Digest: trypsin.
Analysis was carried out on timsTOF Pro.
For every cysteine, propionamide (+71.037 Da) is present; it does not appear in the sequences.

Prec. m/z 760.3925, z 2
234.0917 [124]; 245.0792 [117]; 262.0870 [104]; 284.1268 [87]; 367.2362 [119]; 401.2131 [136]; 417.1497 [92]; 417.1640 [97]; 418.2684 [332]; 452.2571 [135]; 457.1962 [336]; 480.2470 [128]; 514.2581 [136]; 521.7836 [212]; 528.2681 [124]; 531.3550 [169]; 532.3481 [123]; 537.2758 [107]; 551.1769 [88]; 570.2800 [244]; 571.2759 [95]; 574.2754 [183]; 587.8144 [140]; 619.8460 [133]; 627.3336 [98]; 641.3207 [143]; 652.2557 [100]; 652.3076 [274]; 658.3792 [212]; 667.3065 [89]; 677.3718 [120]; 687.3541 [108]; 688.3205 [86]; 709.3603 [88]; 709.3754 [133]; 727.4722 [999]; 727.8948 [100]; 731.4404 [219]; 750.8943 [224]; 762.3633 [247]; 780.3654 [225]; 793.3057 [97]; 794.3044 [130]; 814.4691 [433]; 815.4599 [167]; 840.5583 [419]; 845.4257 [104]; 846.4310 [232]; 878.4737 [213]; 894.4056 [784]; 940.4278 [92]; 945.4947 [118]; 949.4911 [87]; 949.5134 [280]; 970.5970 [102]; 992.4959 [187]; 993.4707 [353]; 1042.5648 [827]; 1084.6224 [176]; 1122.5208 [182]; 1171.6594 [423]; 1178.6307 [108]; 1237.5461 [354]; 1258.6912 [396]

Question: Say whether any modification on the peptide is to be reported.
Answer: Modifications to report: none.

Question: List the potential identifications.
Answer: SCSSDELPVLGLTK
Assignment confidence: very high

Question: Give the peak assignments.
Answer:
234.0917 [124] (a(2)); 245.0792 [117] (unassigned); 262.0870 [104] (b(2)); 284.1268 [87] (unassigned); 367.2362 [119] (internal PVLG); 401.2131 [136] (unassigned); 417.1497 [92] (unassigned); 417.1640 [97] (unassigned); 418.2684 [332] (y(4)); 452.2571 [135] (unassigned); 457.1962 [336] (unassigned); 480.2470 [128] (unassigned); 514.2581 [136] (unassigned); 521.7836 [212] (unassigned); 528.2681 [124] (unassigned); 531.3550 [169] (y(5)); 532.3481 [123] (unassigned); 537.2758 [107] (unassigned); 551.1769 [88] (b(5)); 570.2800 [244] (unassigned); 571.2759 [95] (unassigned); 574.2754 [183] (unassigned); 587.8144 [140] (unassigned); 619.8460 [133] (unassigned); 627.3336 [98] (unassigned); 641.3207 [143] (unassigned); 652.2557 [100] (unassigned); 652.3076 [274] (unassigned); 658.3792 [212] (unassigned); 667.3065 [89] (unassigned); 677.3718 [120] (unassigned); 687.3541 [108] (unassigned); 688.3205 [86] (unassigned); 709.3603 [88] (unassigned); 709.3754 [133] (unassigned); 727.4722 [999] (y(7)); 727.8948 [100] (unassigned); 731.4404 [219] (unassigned); 750.8943 [224] (unassigned); 762.3633 [247] (unassigned); 780.3654 [225] (unassigned); 793.3057 [97] (b(7)); 794.3044 [130] (unassigned); 814.4691 [433] (unassigned); 815.4599 [167] (unassigned); 840.5583 [419] (y(8)); 845.4257 [104] (unassigned); 846.4310 [232] (unassigned); 878.4737 [213] (unassigned); 894.4056 [784] (unassigned); 940.4278 [92] (unassigned); 945.4947 [118] (unassigned); 949.4911 [87] (unassigned); 949.5134 [280] (unassigned); 970.5970 [102] (unassigned); 992.4959 [187] (unassigned); 993.4707 [353] (unassigned); 1042.5648 [827] (unassigned); 1084.6224 [176] (y(10)); 1122.5208 [182] (unassigned); 1171.6594 [423] (y(11)); 1178.6307 [108] (unassigned); 1237.5461 [354] (unassigned); 1258.6912 [396] (y(12))

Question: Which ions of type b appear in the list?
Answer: b2, b5 and b7.